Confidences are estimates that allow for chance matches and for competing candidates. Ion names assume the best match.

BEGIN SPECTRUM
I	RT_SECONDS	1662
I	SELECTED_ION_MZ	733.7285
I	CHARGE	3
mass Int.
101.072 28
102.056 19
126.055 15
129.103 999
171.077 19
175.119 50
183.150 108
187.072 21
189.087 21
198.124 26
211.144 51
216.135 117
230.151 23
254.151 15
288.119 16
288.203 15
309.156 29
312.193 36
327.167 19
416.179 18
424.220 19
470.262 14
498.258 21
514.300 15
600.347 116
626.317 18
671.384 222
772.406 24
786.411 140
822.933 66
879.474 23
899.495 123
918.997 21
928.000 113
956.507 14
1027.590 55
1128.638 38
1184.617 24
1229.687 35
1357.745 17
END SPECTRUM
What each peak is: y1 = 175.12, y2 = 288.20, y5 = 600.35, y6 = 671.38, y7 = 786.41, y8 = 899.50, y9 = 1027.59, y9(2+) = 514.30, y10 = 1128.64, y11 = 1229.69, y12 = 1357.75, y14(2+) = 772.41, y15(2+) = 822.93, y16(2+) = 879.47, y17(2+) = 928.00, y17-18(2+) = 919.00, b3-18 = 327.17, b4-18 = 424.22, a1 = 102.06, a2 = 189.09, PL-28 internal = 183.15, GE internal = 187.07, SK-18 internal = 198.12, PL internal = 211.14, SK internal = 216.14, TK internal = 230.15, TGE internal = 288.12, PLT internal = 312.19, TGEQ internal = 416.18, PLTGE internal = 498.26, PLTGEQ internal = 626.32, imm. Q = 101.07
Sequence: ESKPLTGEQTTKLDAPTNLR
Match confidence: 99%
Modified residues: none; Error: +4.3 ppm; Intensity explained: 59%; Backbone bonds with an ion: 14 of 19; Protein's organism: Equus caballus; Residues the ladder does not order: E1-K3, G7-E8, P16-N18

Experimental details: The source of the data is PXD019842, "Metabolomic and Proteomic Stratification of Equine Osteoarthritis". Taxon: Equus caballus. Conditions of this sample: material: synovial fluid; extract: native (no depletion). Protease: trypsin. Instrument of acquisition: Q Exactive.